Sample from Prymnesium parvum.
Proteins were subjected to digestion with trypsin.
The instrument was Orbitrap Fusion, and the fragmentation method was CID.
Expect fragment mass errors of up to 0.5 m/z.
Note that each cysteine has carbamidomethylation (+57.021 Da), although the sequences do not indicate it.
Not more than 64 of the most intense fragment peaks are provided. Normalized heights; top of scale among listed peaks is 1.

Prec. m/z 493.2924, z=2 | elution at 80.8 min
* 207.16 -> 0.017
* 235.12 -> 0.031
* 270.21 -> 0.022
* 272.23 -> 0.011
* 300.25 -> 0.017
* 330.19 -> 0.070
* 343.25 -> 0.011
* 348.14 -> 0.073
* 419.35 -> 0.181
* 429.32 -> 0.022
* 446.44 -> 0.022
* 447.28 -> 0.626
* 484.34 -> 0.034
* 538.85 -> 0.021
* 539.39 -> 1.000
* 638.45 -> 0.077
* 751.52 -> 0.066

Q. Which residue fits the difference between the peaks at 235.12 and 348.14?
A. Gap: 113.02 | Match: leucine or isoleucine (L/I) | Residue mass: 113.08

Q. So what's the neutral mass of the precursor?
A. First m/z − 1.00728, then × 2: 984.570 Da.

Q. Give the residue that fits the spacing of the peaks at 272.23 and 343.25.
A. Taking the difference yields 71.02, in agreement with alanine (A), residue mass 71.04.

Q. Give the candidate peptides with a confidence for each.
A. FSLVPVAPR
Confidence: high
Alternative assignments: none

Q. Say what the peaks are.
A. y2 (272.23); y3 (343.25); y5 (539.39); y5++ (270.21); y6 (638.45); y7 (751.52); b2 (235.12); b3 (348.14); b4 (447.28); b3-H2O (330.19); b4-H2O (429.32); a2 (207.16); a4 (419.35); p-H2O++ (484.34)